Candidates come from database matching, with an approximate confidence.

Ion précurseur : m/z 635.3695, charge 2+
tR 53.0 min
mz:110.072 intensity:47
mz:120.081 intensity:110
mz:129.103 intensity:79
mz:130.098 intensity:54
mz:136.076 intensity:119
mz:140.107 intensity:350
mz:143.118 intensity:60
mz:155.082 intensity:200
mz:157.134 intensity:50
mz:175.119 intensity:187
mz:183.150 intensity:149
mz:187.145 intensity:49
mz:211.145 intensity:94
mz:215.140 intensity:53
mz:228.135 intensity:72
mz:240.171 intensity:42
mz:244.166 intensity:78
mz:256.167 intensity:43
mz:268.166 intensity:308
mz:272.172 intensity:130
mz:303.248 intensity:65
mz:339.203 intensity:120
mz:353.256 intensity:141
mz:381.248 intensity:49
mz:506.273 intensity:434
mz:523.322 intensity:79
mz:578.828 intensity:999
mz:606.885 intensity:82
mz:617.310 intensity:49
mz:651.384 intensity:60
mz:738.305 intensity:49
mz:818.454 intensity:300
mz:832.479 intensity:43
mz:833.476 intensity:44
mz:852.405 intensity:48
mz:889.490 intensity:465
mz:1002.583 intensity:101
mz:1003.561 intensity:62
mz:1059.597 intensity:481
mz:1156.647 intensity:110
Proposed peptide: LPGLAK(prop)QPSFR (90%)
Mods: propionylation on K6
Chemical formula: C59H96N16O15
Explained intensity: 75%
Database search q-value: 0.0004
Source protein: Lysosomal protective protein (CTSA, P10619)
Taxon: Homo sapiens
Precursor neutral mass: 1268.724 Da
Order not fixed by the main ion series: K6-Q7, P8-F10
Peak identities:
immonium F 120.081
internal PG 155.082
y1 175.119
a2 183.150
b2 211.145
a3 240.171
internal AK(prop) 256.167
b3 268.166
internal PGLA 339.203
a4 353.256
b4 381.248
y4 506.273
internal PGLAK(prop) 523.322
y10 2+ 578.828
y5-NH3 617.310
internal PGLAK(prop)Q 651.384
y6 818.454
y7 889.490
y8 1002.583
y9 1059.597
y10 1156.647

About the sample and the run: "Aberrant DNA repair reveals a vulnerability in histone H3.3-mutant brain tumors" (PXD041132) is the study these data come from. The origin of the sample is Homo sapiens. Conditions of this sample: strain: U2OS; material: cells (histone gel bands from total extract). Protein digestion was performed with trypsin. MS instrument: Q Exactive HF | fragmentation: HCD.